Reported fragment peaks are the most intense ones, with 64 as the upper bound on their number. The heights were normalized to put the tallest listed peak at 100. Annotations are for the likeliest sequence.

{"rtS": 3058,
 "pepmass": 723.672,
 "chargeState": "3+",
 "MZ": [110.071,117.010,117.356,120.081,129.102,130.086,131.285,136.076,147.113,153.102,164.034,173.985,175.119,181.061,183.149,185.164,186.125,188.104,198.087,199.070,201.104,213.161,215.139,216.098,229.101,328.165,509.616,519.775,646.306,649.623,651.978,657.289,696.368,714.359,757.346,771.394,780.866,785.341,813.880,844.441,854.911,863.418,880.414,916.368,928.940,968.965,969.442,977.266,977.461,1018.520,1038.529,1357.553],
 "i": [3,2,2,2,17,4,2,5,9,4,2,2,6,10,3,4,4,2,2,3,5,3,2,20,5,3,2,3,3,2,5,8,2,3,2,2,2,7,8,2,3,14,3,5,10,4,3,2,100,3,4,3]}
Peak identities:
175.12 y1+ +R
657.29 y5+
785.34 y6+ +Q
916.37 y7+ +M
1357.55 y12+
757.35 y13++ +R
813.88 y14++ +L
863.42 y15++ +V
928.94 y16++ +M
977.46 y17++ +P
651.98 y17+++
216.10 b2+ +SQ
854.91 y15-NH3++
968.97 y17-NH3++
198.09 b2-H2O+
199.07 b2-NH3+
188.10 a2+
185.16 internal VL-CO
201.10 internal PM-CO
213.16 internal VL
229.10 internal PM
136.08 immonium Y
Possible identities:
1) SQPMVLRGPSAEMQGYMMR, probability 99%
Molecular formula: C90H149N27O27S4
Monoisotopic mass: 2167.9999 Da
Bonds covered: 10 of 18
Taxon: Mus musculus
Order not fixed by the main ion series: S1-Q2, G8-E12, G15-M18

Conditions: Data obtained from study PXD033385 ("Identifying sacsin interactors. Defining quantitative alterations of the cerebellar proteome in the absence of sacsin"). The study covers Homo sapiens and Mus musculus. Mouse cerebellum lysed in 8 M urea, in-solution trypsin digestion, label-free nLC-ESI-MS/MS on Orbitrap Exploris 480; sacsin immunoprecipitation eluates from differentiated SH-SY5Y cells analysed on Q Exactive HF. Sample conditions: strain: C57BL/6; material: cerebellum; genotype: wild type; extract: whole tissue lysate (8 M urea); method: Orbitrap Exploris 480. The digest was prepared with trypsin. Precursor fragmentation: HCD.